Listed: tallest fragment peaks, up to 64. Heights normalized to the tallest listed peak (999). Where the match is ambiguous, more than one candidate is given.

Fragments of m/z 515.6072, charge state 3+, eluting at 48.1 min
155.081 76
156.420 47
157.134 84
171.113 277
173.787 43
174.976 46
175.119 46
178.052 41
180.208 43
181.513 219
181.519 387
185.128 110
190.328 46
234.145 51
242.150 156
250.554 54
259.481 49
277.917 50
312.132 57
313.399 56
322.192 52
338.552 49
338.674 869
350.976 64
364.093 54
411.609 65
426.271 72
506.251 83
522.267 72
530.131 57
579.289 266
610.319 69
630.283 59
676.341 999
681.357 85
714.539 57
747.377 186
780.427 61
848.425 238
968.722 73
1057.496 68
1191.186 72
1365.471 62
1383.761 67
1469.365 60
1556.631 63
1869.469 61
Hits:
1. AVALAGDVTAPGFAER, very high
Monoisotopic mass: 1543.7995 Da | Explained intensity: 59% | Cleavages seen: 9 of 15 | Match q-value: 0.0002 | Protein: Uncharacterized protein (CHLRE_03g213313v5, A8JBX4) | Residues: 100-115 | Organism: Chlamydomonas reinhardtii | Precursor neutral mass: 1543.800 Da | Residues the ladder does not order: A1-V2, L4-A5, G6-V8, F13-E15
What each peak is:
  676.341 y6
  338.674 y6²⁺
  171.113 b2
  579.289 y5
  848.425 y8
  747.377 y7
  242.150 b3
  185.128 int. AL
  157.134 int. AL-CO
  155.081 int. PG
  426.271 b5
  522.267 y4
  780.427 b9-H2O
  175.119 y1

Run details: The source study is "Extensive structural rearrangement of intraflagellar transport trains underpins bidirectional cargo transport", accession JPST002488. Sample: Chlamydomonas reinhardtii. Experimental condition: strain: CC-4422 (dhc1b-3, mt+); genotype: dhc1b-3 temperature-sensitive dynein-2 heavy chain mutant; material: cilia; treatment: 34 °C for 10 hours, in situ DSSO cross-linking; medium: Tris-acetate-phosphate (TAP); extract: DSSO cross-linked peptides, size exclusion chromatography fraction; fraction: SEC C4. Protein cleavage by trypsin. The experiment used Orbitrap Eclipse as its mass spectrometer.